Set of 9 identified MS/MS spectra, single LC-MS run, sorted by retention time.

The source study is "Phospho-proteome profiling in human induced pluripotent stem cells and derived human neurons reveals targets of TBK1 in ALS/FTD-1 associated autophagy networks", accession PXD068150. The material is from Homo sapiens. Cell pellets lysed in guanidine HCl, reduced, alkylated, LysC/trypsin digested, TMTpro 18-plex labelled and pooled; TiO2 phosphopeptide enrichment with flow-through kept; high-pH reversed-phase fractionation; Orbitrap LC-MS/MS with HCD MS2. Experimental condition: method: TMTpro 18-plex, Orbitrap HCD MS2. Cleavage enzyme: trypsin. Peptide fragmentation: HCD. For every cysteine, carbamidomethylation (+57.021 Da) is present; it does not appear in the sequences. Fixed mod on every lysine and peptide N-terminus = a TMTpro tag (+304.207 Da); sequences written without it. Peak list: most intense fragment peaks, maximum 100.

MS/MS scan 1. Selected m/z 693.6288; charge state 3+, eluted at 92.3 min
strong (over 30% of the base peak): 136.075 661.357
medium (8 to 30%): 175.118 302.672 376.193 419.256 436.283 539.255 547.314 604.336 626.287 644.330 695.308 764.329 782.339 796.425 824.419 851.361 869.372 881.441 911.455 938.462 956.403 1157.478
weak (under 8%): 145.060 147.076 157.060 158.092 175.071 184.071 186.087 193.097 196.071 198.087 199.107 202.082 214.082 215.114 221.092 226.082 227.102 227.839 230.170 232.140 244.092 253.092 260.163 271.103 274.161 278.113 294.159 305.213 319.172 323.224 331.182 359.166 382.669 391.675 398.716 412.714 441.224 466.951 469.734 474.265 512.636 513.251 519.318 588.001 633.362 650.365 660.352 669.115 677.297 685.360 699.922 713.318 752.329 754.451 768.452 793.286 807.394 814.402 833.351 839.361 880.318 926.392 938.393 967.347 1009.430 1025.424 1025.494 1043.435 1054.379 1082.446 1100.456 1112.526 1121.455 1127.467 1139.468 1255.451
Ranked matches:
1. NQGGYGGSSSSS(ph)SYGSGR | 85%
2. NQGGYGGSSSS(ph)SSYGSGR | 10%
Peak labels under the best match: 136.075: immonium Y, 145.060: internal GS, 147.076: internal SS-CO, 157.060: internal SS-H2O, 158.092: y1-NH3+, 175.071: internal SS, 175.118: y1+, 184.071: internal GGS-H2O, 186.087: internal QG, 193.097: internal GY-CO, 202.082: internal GGS, 215.114: y2-NH3+, 221.092: internal GY, 232.140: y2+, 278.113: internal GGY, 305.213: cleaved tag, 319.172: y3+, 359.166: y4-NH3+, 376.193: y4+, 391.675: y8-H3PO4++, 419.256: b1+, 519.318: a2+, 539.255: y5+, 547.314: b2+, 604.336: b3+, 626.287: y6+, 633.362: a4+, 644.330: b4-NH3+, 661.357: b4+, 695.308: y7-H3PO4+, 782.339: y8-H3PO4+, 793.286: y7+, 796.425: a5+, 807.394: b5-NH3+, 824.419: b5+, 869.372: y9-H3PO4+, 880.318: y8+, 881.441: b6+, 938.462: b7+, 956.403: y10-H3PO4+, 967.347: y9+, 1025.494: b8+, 1043.435: y11-H3PO4+, 1054.379: y10+, 1100.456: y12-H3PO4+, 1112.526: b9+, 1157.478: y13-H3PO4+, 1255.451: y13+

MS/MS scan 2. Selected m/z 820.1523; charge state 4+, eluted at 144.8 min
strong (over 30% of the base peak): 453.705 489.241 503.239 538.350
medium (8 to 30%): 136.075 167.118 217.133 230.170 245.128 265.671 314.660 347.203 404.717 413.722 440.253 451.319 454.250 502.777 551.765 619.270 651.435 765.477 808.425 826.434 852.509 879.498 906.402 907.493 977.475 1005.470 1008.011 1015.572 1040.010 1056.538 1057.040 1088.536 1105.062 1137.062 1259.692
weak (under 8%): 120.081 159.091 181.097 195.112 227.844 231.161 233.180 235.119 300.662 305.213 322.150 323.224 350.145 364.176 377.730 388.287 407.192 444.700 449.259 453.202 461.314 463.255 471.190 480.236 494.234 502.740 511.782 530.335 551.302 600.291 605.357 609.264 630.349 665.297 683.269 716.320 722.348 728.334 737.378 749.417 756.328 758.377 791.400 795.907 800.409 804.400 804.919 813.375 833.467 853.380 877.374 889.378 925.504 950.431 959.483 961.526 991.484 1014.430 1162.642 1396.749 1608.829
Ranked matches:
1. RS(ph)YDVPPPPM(ox)EPDHPFYSNISK | 99%
Peak labels: 120.081: immonium F, 136.075: immonium Y, 167.118: internal PP-CO, 195.112: internal PP, 217.133: internal PF-CO, 231.161: b1++, 235.119: internal HP, 245.128: internal PF, 265.671: b2-H3PO4++, 305.213: cleaved tag, 314.660: b2++, 347.203: b3-H3PO4++, 350.145: internal PDH, 404.717: b4-H3PO4++, 444.700: b4-H2O++, 451.319: y1+, 453.705: b4++, 454.250: b5-H3PO4++, 461.314: b1+, 471.190: internal PPM(ox)E, 494.234: b5-H2O++, 502.777: b6-H3PO4++, 503.239: b5++, 530.335: b2-H3PO4+, 538.350: y2+, 551.302: b7-H3PO4++, 551.765: b6++, 600.291: b7++, 609.264: internal PFYSN, 630.349: y8++, 651.435: y3+, 665.297: internal PPPPM(ox)E, 683.269: internal PPM(ox)EPD, 722.348: internal PFYSNI, 758.377: y17+++, 765.477: y4+, 791.400: y18+++, 795.907: y11-H2O++, 804.919: y11++, 808.425: b4-H3PO4+, 852.509: y5+, 889.378: b4-NH3+, 906.402: b4+, 907.493: b5-H3PO4+, 959.483: y14-CH4SO++, 977.475: a5+, 991.484: y14++, 1005.470: b5+, 1008.011: y15-CH4SO++, 1015.572: y6+, 1040.010: y15++, 1056.538: y16-CH4SO++, 1057.040: y16-CH4SO++ iso1, 1088.536: y16++, 1105.062: y17-CH4SO++, 1137.062: y17++, 1162.642: y7+, 1259.692: y8+, 1396.749: y9+, 1608.829: y11+

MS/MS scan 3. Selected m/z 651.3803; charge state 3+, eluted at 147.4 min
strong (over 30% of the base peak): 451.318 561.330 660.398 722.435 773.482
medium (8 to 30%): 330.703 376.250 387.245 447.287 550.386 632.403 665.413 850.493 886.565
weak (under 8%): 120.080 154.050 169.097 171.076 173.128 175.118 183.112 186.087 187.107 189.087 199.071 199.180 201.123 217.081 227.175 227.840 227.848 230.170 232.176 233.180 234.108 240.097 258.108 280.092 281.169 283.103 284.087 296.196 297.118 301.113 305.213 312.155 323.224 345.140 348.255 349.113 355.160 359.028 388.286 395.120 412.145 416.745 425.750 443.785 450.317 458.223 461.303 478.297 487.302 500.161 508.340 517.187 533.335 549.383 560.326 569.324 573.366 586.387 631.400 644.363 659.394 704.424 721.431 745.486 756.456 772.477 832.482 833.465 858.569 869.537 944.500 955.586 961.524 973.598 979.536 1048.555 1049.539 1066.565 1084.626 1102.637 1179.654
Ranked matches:
1. AANVLLSEQGDVK | 99%
Peak labels: 173.128: internal LS-CO, 183.112: internal LS-H2O, 186.087: internal AN, 189.087: internal SE-CO, 199.071: internal SE-H2O, 199.180: internal LL-CO, 201.123: internal LS, 217.081: internal SE, 227.175: internal LL, 240.097: internal EQ-H2O, 258.108: internal EQ, 301.113: internal QGD, 305.213: cleaved tag, 345.140: internal SEQ, 348.255: a1+, 376.250: b1+, 416.745: y5-H2O++, 425.750: y5++, 447.287: b2+, 451.318: y1+, 458.223: internal LSEQ, 533.335: a3+, 550.386: y2+, 561.330: b3+, 632.403: a4+, 660.398: b4+, 665.413: y3+, 704.424: y4-H2O+, 722.435: y4+, 745.486: a5+, 756.456: b5-NH3+, 773.482: b5+, 832.482: y5-H2O+, 833.465: y5-NH3+, 850.493: y5+, 858.569: a6+, 869.537: b6-NH3+, 886.565: b6+, 955.586: b7-H2O+, 961.524: y6-H2O+, 973.598: b7+, 979.536: y6+, 1048.555: y7-H2O+, 1049.539: y7-NH3+, 1066.565: y7+, 1084.626: b8-H2O+, 1102.637: b8+, 1179.654: y8+

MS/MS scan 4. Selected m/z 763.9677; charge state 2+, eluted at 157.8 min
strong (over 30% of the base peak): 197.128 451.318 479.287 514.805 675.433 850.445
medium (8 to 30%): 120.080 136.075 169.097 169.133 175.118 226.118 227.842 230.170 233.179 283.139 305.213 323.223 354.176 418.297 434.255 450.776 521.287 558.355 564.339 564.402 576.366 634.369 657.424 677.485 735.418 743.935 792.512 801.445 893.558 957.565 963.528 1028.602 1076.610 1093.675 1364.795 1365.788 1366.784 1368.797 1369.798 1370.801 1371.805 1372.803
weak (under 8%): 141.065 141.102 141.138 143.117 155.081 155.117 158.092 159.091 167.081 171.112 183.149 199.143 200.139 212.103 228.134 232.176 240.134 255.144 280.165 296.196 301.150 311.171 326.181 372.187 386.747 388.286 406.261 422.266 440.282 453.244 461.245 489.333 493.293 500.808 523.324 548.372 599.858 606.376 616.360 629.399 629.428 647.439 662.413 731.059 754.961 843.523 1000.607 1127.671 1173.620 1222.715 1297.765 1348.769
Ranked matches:
1. ESITDIIK | 99%
Peak labels: 305.213: cleaved tag, 406.261: a1+, 434.255: b1+, 451.318: y1+, 493.293: a2+, 521.287: b2+, 564.402: y2+, 606.376: a3+, 616.360: b3-H2O+, 634.369: b3+, 677.485: y3+, 735.418: b4+, 754.961: p-H2O++, 792.512: y4+, 850.445: b5+, 893.558: y5+, 963.528: b6+, 1076.610: b7+, 1093.675: y7+

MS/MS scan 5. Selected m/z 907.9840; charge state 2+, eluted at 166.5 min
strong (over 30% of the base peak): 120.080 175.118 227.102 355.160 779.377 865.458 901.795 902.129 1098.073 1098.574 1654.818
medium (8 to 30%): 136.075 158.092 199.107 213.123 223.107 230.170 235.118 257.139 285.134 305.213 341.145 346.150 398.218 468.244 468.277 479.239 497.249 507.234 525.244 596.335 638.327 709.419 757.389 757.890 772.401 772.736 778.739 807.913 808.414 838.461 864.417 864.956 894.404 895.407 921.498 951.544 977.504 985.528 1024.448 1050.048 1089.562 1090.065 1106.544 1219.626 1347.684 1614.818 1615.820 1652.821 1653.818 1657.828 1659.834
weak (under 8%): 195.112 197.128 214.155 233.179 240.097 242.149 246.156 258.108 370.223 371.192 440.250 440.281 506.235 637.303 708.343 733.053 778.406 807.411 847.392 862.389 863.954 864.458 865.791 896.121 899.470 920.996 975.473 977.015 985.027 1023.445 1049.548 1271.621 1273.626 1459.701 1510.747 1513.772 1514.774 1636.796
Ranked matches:
1. YQLEIPENFTTR | 99%
Peak labels: 120.080: immonium F, 136.075: immonium Y, 158.092: y1-NH3+, 175.118: y1+, 305.213: cleaved tag, 341.145: internal PEN, 371.192: internal QLE, 440.281: a1+, 468.277: b1+, 596.335: b2+, 638.327: y5+, 709.419: b3+, 838.461: b4+, 847.392: y7-NH3+, 864.417: y7+, 899.470: p-NH3++, 951.544: b5+, 977.504: y8+, 1106.544: y9+, 1219.626: y10+, 1347.684: y11+

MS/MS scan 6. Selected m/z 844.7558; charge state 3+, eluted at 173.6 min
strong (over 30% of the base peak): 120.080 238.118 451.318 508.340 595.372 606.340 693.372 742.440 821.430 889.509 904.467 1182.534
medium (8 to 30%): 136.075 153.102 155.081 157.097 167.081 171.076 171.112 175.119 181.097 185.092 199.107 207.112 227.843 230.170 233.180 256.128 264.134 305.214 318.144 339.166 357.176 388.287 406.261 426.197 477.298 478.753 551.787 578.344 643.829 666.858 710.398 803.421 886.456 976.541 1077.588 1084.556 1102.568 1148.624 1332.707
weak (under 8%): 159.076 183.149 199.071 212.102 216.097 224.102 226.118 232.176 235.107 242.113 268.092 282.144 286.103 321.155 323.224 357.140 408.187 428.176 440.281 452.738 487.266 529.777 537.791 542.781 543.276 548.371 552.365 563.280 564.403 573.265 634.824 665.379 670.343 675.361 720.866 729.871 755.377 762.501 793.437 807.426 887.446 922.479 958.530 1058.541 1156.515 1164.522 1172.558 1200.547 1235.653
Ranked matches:
1. TAESQT(ph)PTPSATSFFSGK | 95%
Peak labels: 120.080: immonium F, 157.097: internal PS-CO, 159.076: internal SA, 167.081: internal PS-H2O, 171.112: internal PT-CO, 181.097: internal PT-H2O, 185.092: internal PS, 199.107: internal PT, 207.112: internal SF-CO, 216.097: internal SQ, 235.107: internal SF, 238.118: internal PSA-H2O, 256.128: internal PSA, 305.214: cleaved tag, 357.176: internal TPSA, 406.261: b1+, 451.318: y1+, 477.298: b2+, 508.340: y2+, 578.344: a3+, 595.372: y3+, 606.340: b3+, 665.379: a4+, 666.858: y10++, 675.361: b4-H2O+, 693.372: b4+, 742.440: y4+, 793.437: a5+, 803.421: b5-H2O+, 807.426: y13-H3PO4++, 821.430: b5+, 889.509: y5+, 904.467: b6-H3PO4+, 958.530: y6-H2O+, 976.541: y6+, 1077.588: y7+, 1102.568: b8-H3PO4+, 1148.624: y8+, 1182.534: b8-H2O+, 1200.547: b8+, 1235.653: y9+, 1332.707: y10+

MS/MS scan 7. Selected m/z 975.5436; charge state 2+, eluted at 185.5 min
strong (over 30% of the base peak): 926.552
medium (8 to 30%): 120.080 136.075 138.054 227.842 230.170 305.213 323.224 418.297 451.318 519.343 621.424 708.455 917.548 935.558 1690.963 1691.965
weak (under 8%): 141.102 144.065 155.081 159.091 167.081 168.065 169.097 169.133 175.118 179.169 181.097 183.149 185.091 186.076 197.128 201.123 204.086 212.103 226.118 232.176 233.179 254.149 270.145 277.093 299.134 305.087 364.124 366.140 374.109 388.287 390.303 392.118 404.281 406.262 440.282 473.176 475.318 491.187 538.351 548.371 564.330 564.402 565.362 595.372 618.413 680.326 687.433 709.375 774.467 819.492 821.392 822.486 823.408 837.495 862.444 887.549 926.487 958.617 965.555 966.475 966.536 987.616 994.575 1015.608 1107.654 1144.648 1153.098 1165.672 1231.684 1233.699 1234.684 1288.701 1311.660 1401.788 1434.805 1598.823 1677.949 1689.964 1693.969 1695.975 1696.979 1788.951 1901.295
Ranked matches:
1. LTVS(ph)SLQESGLK | 98%
Peak labels: 201.123: internal TV, 305.213: cleaved tag, 390.303: a1+, 418.297: b1+, 451.318: y1+, 519.343: b2+, 564.402: y2+, 618.413: b3+, 621.424: y3+, 687.433: b4-H3PO4+, 708.455: y4+, 774.467: b5-H3PO4+, 819.492: y5-H2O+, 837.495: y5+, 887.549: b6-H3PO4+, 926.552: p-H3PO4++, 965.555: y6+, 966.536: p-H2O++, 1015.608: b7-H3PO4+, 1144.648: b8-H3PO4+, 1165.672: y8+, 1231.684: b9-H3PO4+, 1234.684: y9-H3PO4+, 1288.701: b10-H3PO4+, 1401.788: b11-H3PO4+, 1434.805: y11-H3PO4+

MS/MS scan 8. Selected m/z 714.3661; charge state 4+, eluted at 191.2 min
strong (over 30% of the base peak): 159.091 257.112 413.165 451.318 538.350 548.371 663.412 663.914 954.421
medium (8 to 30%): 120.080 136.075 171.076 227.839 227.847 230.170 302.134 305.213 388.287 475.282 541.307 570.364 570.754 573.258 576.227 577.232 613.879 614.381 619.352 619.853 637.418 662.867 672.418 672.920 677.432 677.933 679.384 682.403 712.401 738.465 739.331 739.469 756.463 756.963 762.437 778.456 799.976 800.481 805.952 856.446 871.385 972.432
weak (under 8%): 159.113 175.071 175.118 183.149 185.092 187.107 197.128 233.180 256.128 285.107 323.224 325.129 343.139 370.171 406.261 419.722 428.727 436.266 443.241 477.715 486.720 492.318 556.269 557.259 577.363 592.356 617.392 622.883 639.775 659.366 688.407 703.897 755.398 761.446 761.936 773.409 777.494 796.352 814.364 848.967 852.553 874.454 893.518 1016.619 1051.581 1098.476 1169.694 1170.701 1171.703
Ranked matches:
1. TS(ph)PSGGTWSSVVSGVPRLS(ph)PK | 99%
Peak labels: 159.091: immonium W, 159.113: internal SV-CO, 175.071: internal SS, 185.092: internal PS, 187.107: internal SV, 197.128: internal VP, 305.213: cleaved tag, 406.261: b1+, 451.318: y1+, 475.282: b2-H3PO4+, 492.318: y6-H3PO4++, 541.307: y6++, 548.371: y2+, 570.364: y8-H3PO4++, 573.258: b2+, 613.879: y9-H3PO4++, 614.381: y9-H3PO4++ iso1, 617.392: y3-H3PO4+, 619.352: y8++, 619.853: y8++ iso1, 659.366: b4-H3PO4+, 662.867: y9++, 663.412: y10-H3PO4++, 663.914: y10-H3PO4++ iso1, 712.401: y10++, 739.331: b4-H2O+, 756.463: y12-H3PO4++, 761.936: y11++, 773.409: b6-H3PO4+, 796.352: b5-H2O+, 799.976: y13-H3PO4++, 800.481: y13-H3PO4++ iso1, 814.364: b5+, 848.967: y13++, 871.385: b6+, 874.454: b7-H3PO4+, 954.421: b7-H2O+, 972.432: b7+

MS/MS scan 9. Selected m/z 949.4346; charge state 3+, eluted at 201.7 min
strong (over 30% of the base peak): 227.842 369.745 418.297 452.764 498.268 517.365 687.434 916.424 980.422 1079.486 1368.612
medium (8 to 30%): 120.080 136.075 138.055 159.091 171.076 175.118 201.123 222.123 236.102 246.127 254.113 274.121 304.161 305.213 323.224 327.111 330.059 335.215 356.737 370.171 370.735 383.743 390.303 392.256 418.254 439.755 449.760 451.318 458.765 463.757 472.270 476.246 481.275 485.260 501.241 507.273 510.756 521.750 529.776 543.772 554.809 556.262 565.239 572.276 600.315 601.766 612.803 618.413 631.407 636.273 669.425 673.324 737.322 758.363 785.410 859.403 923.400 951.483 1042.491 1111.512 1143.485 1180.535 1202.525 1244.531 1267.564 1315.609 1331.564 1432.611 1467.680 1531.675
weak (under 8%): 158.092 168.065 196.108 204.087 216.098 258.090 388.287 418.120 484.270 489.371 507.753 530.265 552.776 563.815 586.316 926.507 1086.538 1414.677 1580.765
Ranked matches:
1. LVTS(ph)PCCIVTSTYGWTANM(ox)ER | 99%
Peak labels: 136.075: immonium Y, 158.092: y1-NH3+, 159.091: immonium W, 175.118: y1+, 304.161: y2+, 305.213: cleaved tag, 390.303: a1+, 418.120: internal PCC, 418.297: b1+, 489.371: a2+, 501.241: y4-CH4SO+, 517.365: b2+, 565.239: y4+, 572.276: y5-CH4SO+, 618.413: b3+, 636.273: y5+, 673.324: y6-CH4SO+, 687.434: b4-H3PO4+, 737.322: y6+, 785.410: b4+, 859.403: y7-CH4SO+, 916.424: y8-CH4SO+, 923.400: y7+, 980.422: y8+, 1042.491: b6+, 1079.486: y9-CH4SO+, 1143.485: y9+, 1180.535: y10-CH4SO+, 1202.525: b7+, 1244.531: y10+, 1267.564: y11-CH4SO+, 1315.609: b8+, 1331.564: y11+, 1368.612: y12-CH4SO+, 1414.677: b9+, 1432.611: y12+, 1467.680: y13-CH4SO+, 1531.675: y13+, 1580.765: y14-CH4SO+